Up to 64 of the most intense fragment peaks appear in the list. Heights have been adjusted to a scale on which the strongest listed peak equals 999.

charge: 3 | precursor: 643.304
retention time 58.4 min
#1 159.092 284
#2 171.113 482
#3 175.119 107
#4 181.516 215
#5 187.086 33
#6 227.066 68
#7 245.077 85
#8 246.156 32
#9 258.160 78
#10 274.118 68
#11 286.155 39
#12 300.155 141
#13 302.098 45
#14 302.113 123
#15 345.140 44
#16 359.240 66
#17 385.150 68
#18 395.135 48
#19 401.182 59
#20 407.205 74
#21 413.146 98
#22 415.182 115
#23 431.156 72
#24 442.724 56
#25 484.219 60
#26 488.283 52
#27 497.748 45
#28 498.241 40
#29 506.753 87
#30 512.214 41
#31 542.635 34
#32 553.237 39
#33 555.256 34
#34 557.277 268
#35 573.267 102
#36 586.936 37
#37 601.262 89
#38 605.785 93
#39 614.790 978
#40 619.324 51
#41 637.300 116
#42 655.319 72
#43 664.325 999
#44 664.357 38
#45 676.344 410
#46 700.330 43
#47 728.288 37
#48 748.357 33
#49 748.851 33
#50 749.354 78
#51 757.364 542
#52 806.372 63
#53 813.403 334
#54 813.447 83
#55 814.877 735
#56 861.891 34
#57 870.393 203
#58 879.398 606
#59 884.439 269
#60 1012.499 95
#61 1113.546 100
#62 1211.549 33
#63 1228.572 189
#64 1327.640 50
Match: GLEDWVDTQAHGMELAR [99%]
Modified residues: none
Molecular formula: C82H126N24O28S
Bonds covered: 15 of 16
Measured neutral mass: 1926.890 Da
Identified fragments:
#1 159.092 284 imm(W)
#2 171.113 482 b2
#3 175.119 107 y1
#4 181.516 215 n/a
#5 187.086 33 n/a
#6 227.066 68 ED-H2O internal
#7 245.077 85 ED internal
#8 246.156 32 y2
#9 258.160 78 WV-CO internal
#10 274.118 68 DW-CO internal
#11 286.155 39 WV internal
#12 300.155 141 b3
#13 302.098 45 n/a
#14 302.113 123 DW internal
#15 345.140 44 DTQ internal
#16 359.240 66 y3
#17 385.150 68 n/a
#18 395.135 48 n/a
#19 401.182 59 DWV internal
#20 407.205 74 y7(2+)
#21 413.146 98 EDW-H2O internal
#22 415.182 115 b4
#23 431.156 72 EDW internal
#24 442.724 56 y8(2+)
#25 484.219 60 n/a
#26 488.283 52 y4
#27 497.748 45 y9-H2O(2+)
#28 498.241 40 y9-NH3(2+)
#29 506.753 87 y9(2+)
#30 512.214 41 n/a
#31 542.635 34 n/a
#32 553.237 39 n/a
#33 555.256 34 n/a
#34 557.277 268 y10(2+)
#35 573.267 102 a5
#36 586.936 37 n/a
#37 601.262 89 b5
#38 605.785 93 y11-H2O(2+)
#39 614.790 978 y11(2+)
#40 619.324 51 y5
#41 637.300 116 precursor-H2O(3+)
#42 655.319 72 y12-H2O(2+)
#43 664.325 999 y12(2+)
#44 664.357 38 n/a
#45 676.344 410 y6
#46 700.330 43 b6
#47 728.288 37 n/a
#48 748.357 33 y13-H2O(2+)
#49 748.851 33 y13-NH3(2+)
#50 749.354 78 n/a
#51 757.364 542 y13(2+)
#52 806.372 63 y14-NH3(2+)
#53 813.403 334 y7
#54 813.447 83 n/a
#55 814.877 735 y14(2+)
#56 861.891 34 n/a
#57 870.393 203 y15-H2O(2+)
#58 879.398 606 y15(2+)
#59 884.439 269 y8
#60 1012.499 95 y9
#61 1113.546 100 y10
#62 1211.549 33 y11-NH3
#63 1228.572 189 y11
#64 1327.640 50 y12

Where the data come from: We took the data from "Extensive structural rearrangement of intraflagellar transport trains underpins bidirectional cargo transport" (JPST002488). The sample was obtained from Chlamydomonas reinhardtii. Cleaved with trypsin. The instrument in this experiment was Orbitrap Eclipse.